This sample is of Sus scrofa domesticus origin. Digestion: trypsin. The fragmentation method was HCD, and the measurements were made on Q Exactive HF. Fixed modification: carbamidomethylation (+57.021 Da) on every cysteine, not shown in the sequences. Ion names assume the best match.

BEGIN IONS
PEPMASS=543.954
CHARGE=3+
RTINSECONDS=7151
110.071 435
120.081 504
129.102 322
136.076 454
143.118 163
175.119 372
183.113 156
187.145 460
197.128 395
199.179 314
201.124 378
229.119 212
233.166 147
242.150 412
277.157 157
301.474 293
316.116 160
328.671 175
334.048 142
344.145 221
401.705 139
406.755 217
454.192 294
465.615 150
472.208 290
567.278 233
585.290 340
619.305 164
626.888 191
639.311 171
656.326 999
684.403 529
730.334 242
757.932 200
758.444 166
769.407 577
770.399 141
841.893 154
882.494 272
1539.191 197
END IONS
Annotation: {"y1": 175.119, "y5": 656.326, "y5++": 328.671, "y6": 769.407, "y7": 882.494, "b2": 242.150, "b4": 472.208, "b5": 585.290, "y5-NH3": 639.311, "b4-H2O": 454.192, "b5-H2O": 567.278, "b6-H2O": 730.334, "LD-CO internal": 201.124, "LD internal": 229.119, "LY internal": 277.157, "LDD internal": 344.145, "immonium H": 110.071, "immonium Y": 136.076}
Interpretation: QLDDLYLIAICHR
Probability correct: 0.99
Monoisotopic mass: 1628.8345 Da | Share of listed intensity explained: 54% | Bonds covered: 7 of 12 | Neutral mass: 1628.840 Da